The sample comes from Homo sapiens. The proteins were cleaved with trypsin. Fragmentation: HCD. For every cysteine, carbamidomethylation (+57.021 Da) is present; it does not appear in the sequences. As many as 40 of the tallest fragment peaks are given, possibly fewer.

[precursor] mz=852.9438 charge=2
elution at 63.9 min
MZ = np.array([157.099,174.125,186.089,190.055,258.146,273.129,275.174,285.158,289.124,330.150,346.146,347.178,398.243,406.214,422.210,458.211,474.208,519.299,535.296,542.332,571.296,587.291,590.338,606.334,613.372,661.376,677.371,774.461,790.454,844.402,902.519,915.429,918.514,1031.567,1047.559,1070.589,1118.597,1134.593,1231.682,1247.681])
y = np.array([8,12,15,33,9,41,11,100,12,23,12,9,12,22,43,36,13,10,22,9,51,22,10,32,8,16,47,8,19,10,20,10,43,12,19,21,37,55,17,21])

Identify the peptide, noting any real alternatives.
1. [Acetyl]-MVGQLSEGAIAAIM[Oxidation]QK (0.99)

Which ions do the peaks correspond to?
int VG = 157.099, int GQ = 186.089, y2-NH3 = 258.146, b2 = 273.129, y2 = 275.174, int VGQ = 285.158, b3 = 330.150, int VGQL = 398.243, y3 = 422.210, b4 = 458.211, y4 = 535.296, y5-CH4SO = 542.332, b5 = 571.296, y5 = 606.334, y6-CH4SO = 613.372, y6 = 677.371, y7 = 790.454, b8 = 844.402, b9 = 915.429, y9 = 918.514, y10 = 1047.559, y11-CH4SO = 1070.589, y11 = 1134.593, y12 = 1247.681